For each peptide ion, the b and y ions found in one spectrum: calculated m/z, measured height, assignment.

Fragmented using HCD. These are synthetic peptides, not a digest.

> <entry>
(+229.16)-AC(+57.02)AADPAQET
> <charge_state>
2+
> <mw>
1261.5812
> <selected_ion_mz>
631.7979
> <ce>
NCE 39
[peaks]
120.066 | 10 [y1]; 249.108 | 1 [y2]; 301.207 | 6 [b1]
377.167 | 1 [y3]; 461.238 | 10 [b2]; 532.275 | 16 [b3]
545.257 | 1 [y5]; 603.312 | 17 [b4]; 718.339 | 100 [b5]
815.392 | 5 [b6]; 886.429 | 13 [b7]; 1014.488 | 2 [b8]

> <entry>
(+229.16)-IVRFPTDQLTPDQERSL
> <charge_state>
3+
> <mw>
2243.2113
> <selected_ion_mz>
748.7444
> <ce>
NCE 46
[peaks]
132.102 | 6 [y1]; 219.134 | 8 [y2]; 299.716 | 29 [b3^2]
343.254 | 41 [b1]; 373.250 | 3 [b4^2]; 375.235 | 22 [y3]
421.776 | 2 [b5^2]; 422.712 | 1 [y7^2]; 442.323 | 25 [b2]
472.300 | 5 [b6^2]; 504.278 | 5 [y4]; 529.813 | 100 [b7^2]
593.843 | 27 [b8^2]; 598.424 | 5 [b3]; 632.336 | 47 [y5]
650.385 | 8 [b9^2]; 700.909 | 4 [b10^2]; 745.492 | 2 [b4]
747.363 | 8 [y6]; 806.948 | 2 [b12^2]; 844.416 | 20 [y7]
945.464 | 6 [y8]; 1058.620 | 15 [b7]; 1186.606 | 6 [y10]
1499.734 | 1 [y13]

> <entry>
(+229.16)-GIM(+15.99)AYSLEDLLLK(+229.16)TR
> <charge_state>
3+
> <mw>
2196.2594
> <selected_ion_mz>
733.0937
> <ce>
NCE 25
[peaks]
175.119 | 10 [y1]; 276.167 | 4 [y2]; 287.192 | 2 [b1]
317.216 | 2 [y3^2]; 373.758 | 4 [y4^2]; 400.276 | 5 [b2]
430.300 | 3 [y5^2]; 486.842 | 100 [y6^2]; 544.355 | 19 [y7^2]
547.311 | 2 [b3]; 608.877 | 2 [y8^2]; 618.348 | 3 [b4]
633.424 | 4 [y3]; 665.419 | 2 [y9^2]; 708.935 | 2 [y10^2]
746.509 | 4 [y4]; 781.412 | 4 [b5]; 790.466 | 2 [y11^2]
825.985 | 2 [y12^2]; 859.593 | 3 [y5]; 868.444 | 3 [b6]
899.503 | 4 [y13^2]; 956.045 | 2 [y14^2]; 961.557 | 6 [b13^2]
972.677 | 1 [y6]; 1110.570 | 4 [b8]; 1225.597 | 21 [b9]

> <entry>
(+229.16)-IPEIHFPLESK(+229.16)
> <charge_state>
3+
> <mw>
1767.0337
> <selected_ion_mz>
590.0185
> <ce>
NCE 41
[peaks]
343.254 | 70 [b1]; 376.276 | 17 [y1]; 401.747 | 6 [y5^2]
410.250 | 19 [b5^2]; 440.307 | 2 [b2]; 463.308 | 41 [y2]
483.784 | 1 [b6^2]; 569.350 | 100 [b3]; 592.350 | 41 [y3]
682.434 | 92 [b4]; 705.434 | 24 [y4]; 802.487 | 53 [y5]
819.493 | 8 [b5]; 949.556 | 5 [y6]

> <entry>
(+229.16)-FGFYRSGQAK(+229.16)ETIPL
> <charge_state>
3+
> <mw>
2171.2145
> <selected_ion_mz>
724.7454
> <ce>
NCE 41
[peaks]
132.102 | 1 [y1]; 229.155 | 100 [y2]; 342.239 | 1 [y3]
377.239 | 12 [b1]; 434.260 | 9 [b2]; 450.750 | 5 [b5^2]
494.266 | 1 [b6^2]; 572.329 | 2 [y5]; 581.328 | 23 [b3]
586.806 | 2 [b8^2]; 744.392 | 10 [b4]; 800.954 | 4 [b10^2]
865.475 | 11 [b11^2]; 898.499 | 4 [y14^2]; 900.493 | 2 [b5]
915.999 | 8 [b12^2]; 972.541 | 2 [b13^2]; 1044.546 | 2 [b7]
1243.642 | 3 [b9]

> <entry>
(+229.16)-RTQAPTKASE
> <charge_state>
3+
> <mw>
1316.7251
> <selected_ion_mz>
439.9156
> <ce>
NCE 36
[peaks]
148.060 | 39 [y1]; 235.092 | 51 [y2]; 308.192 | 6 [b3^2]
316.666 | 5 [y6^2]; 343.711 | 15 [b4^2]; 392.237 | 12 [b5^2]
442.761 | 41 [b6^2]; 487.319 | 5 [b2]; 506.809 | 100 [b7^2]
542.327 | 25 [b8^2]; 686.415 | 7 [b4]

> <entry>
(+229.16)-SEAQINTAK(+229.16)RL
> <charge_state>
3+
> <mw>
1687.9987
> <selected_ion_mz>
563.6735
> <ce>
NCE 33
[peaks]
446.245 | 50 [b2]; 622.388 | 50 [y9^2]; 645.341 | 100 [b4]

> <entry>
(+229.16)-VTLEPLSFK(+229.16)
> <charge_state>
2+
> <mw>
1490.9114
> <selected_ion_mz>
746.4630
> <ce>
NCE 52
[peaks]
329.239 | 100 [b1]; 376.276 | 27 [y1]; 430.286 | 87 [b2]
523.344 | 11 [y2]; 543.370 | 16 [b3]; 610.376 | 10 [y3]
672.413 | 12 [b4]; 723.460 | 3 [y4]; 769.466 | 2 [b5]
820.513 | 4 [y5]

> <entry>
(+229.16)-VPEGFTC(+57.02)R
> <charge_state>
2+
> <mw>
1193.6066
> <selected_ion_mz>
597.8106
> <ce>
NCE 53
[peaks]
175.119 | 70 [y1]; 329.239 | 100 [b1]; 335.150 | 19 [y2]
426.291 | 2 [b2]; 436.197 | 6 [y3]; 555.334 | 13 [b3]
583.266 | 2 [y4]; 612.355 | 14 [b4]; 640.287 | 14 [y5]
769.330 | 4 [y6]; 866.383 | 5 [y7]

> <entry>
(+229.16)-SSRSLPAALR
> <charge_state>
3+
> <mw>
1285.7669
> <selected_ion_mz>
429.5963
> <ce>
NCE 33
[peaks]
175.119 | 90 [y1]; 264.169 | 59 [y5^2]; 280.671 | 55 [b3^2]
288.203 | 3 [y2]; 317.202 | 4 [b1]; 320.711 | 2 [y6^2]
324.187 | 27 [b4^2]; 359.240 | 11 [y3]; 380.729 | 19 [b5^2]
404.234 | 7 [b2]; 442.277 | 2 [y8^2]; 464.774 | 41 [b7^2]
485.793 | 6 [y9^2]; 500.293 | 100 [b8^2]; 527.330 | 84 [y5]
556.835 | 31 [b9^2]; 640.414 | 8 [y6]; 727.446 | 11 [y7]
928.541 | 2 [b7]; 999.578 | 5 [b8]

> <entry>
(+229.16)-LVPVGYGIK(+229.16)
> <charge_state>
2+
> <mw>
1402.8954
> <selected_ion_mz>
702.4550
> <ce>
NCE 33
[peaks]
343.254 | 51 [b1]; 376.276 | 14 [y1]; 442.323 | 78 [b2]
481.797 | 5 [y7^2]; 489.360 | 3 [y2]; 531.331 | 4 [y8^2]
539.375 | 1 [b3]; 546.381 | 13 [y3]; 638.444 | 6 [b4]
695.465 | 3 [b5]; 709.445 | 6 [y4]; 766.466 | 20 [y5]
858.529 | 3 [b6]; 865.534 | 5 [y6]; 915.550 | 4 [b7]
962.587 | 100 [y7]; 1028.634 | 4 [b8]; 1061.656 | 17 [y8]

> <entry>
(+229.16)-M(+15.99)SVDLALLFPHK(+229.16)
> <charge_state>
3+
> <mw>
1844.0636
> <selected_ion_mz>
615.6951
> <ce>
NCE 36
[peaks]
257.171 | 37 [y2^2]; 305.697 | 37 [y3^2]; 376.276 | 38 [y1]
377.206 | 1 [b1]; 379.232 | 6 [y4^2]; 464.238 | 1 [b2]
513.335 | 39 [y2]; 563.306 | 3 [b3]; 610.387 | 100 [y3]
678.333 | 25 [b4]; 757.456 | 18 [y4]; 791.417 | 25 [b5]
862.454 | 71 [b6]; 870.540 | 7 [y5]; 975.538 | 41 [b7]
983.624 | 2 [y6]; 1088.622 | 12 [b8]; 1235.691 | 2 [b9]

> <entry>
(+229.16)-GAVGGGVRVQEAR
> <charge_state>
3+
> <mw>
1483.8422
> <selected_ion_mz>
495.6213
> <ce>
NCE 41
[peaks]
175.119 | 57 [y1]; 246.156 | 100 [y2]; 287.192 | 9 [b1]
358.229 | 39 [b2]; 375.199 | 9 [y3]; 379.717 | 1 [y6^2]
442.269 | 20 [b8^2]; 457.297 | 22 [b3]; 491.803 | 5 [b9^2]
503.257 | 24 [y4]; 514.319 | 17 [b4]; 514.783 | 6 [y10^2]
555.833 | 21 [b10^2]; 564.318 | 5 [y11^2]; 571.340 | 17 [b5]
599.836 | 5 [y12^2]; 602.326 | 34 [y5]; 620.354 | 42 [b11^2]
628.362 | 65 [b6]; 655.873 | 12 [b12^2]; 727.430 | 11 [b7]
758.427 | 1 [y6]; 971.538 | 2 [y9]; 1028.560 | 2 [y10]
1127.628 | 3 [y11]